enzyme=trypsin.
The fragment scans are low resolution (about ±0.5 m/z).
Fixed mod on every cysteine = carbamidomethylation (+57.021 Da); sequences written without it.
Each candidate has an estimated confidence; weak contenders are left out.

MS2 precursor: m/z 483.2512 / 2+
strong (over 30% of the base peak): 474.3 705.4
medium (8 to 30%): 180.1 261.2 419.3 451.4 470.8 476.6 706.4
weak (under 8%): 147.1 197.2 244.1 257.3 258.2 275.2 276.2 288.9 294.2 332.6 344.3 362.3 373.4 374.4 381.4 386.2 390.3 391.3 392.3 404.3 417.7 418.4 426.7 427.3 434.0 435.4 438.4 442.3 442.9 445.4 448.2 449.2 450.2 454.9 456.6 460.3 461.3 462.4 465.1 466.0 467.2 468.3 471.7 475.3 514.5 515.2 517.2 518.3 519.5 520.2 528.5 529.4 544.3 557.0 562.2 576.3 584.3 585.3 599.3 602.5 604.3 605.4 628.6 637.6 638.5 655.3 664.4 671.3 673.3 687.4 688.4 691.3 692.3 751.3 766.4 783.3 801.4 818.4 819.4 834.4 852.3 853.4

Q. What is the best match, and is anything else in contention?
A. IM[Oxidation]TSIEQK 0.99

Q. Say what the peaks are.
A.
258.2,y2-NH3
261.2,b2
275.2,y2
362.3,b3
386.2,y3-H2O
404.3,y3
474.3,p-H2O^2
604.3,y5
605.4,y5+i
673.3,b6-H2O
687.4,y6-H2O
691.3,b6
692.3,b6+i
705.4,y6
706.4,y6+i
819.4,b7
852.3,y7
853.4,y7+i

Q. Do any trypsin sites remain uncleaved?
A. No.

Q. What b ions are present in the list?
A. b2, b3, b6 and b7.

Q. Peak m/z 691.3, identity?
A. m/z 691.3, ion b6, the first 6 residues (IMTSIE), charge 1+.